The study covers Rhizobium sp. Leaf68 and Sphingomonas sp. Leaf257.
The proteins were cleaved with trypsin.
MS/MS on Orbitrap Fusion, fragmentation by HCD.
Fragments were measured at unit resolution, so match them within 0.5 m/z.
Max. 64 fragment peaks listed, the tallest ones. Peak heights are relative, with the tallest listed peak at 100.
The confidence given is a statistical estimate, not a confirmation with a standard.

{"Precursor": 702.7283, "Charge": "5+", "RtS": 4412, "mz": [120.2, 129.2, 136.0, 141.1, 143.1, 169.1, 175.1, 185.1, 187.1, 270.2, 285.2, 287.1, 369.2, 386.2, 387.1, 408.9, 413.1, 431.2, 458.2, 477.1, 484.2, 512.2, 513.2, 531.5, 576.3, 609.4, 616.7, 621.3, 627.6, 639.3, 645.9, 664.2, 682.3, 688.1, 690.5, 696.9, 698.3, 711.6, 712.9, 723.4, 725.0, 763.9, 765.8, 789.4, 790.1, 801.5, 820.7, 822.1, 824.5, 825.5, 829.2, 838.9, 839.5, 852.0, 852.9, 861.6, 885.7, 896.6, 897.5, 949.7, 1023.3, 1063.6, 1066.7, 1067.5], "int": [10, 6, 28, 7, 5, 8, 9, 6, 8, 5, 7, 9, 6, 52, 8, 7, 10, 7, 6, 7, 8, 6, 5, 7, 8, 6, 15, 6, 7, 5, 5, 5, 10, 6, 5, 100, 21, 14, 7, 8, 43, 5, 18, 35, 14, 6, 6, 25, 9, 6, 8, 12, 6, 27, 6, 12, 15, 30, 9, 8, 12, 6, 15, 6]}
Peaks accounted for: 175.1 y1 +R, 576.3 y5, 723.4 y6 +F, 824.5 y7 +T, 413.1 y7^2, 763.9 y13^2, 885.7 y15^2 +NE, 949.7 y16^2 +Q, 1023.3 y17^2 +F, 1066.7 y18^2 +S, 711.6 y18^3, 765.8 y19^3 +Y, 789.4 y20^3 +A, 822.1 y21^3 +P, 285.2 b2 +FH, 143.1 b2^2, 698.3 b6, 861.6 b7 +Y, 431.2 b7^2, 120.2 Imm-F, 136.0 Imm-Y, 825.5 y7 13C
Proposed peptide: FHLDANYADPAYSFQNETTRTDKTFVMNGR [0.99]
Modified residues: none | Molecular formula: C154H225N43O50S | Precursor mass error: -1.6 ppm | Intensity explained: 36% | Cleavages seen: 15 of 29 | Protein: TonB-dependent receptor (N4G62_03920, A0ABU5LMK3) | Location: 712-741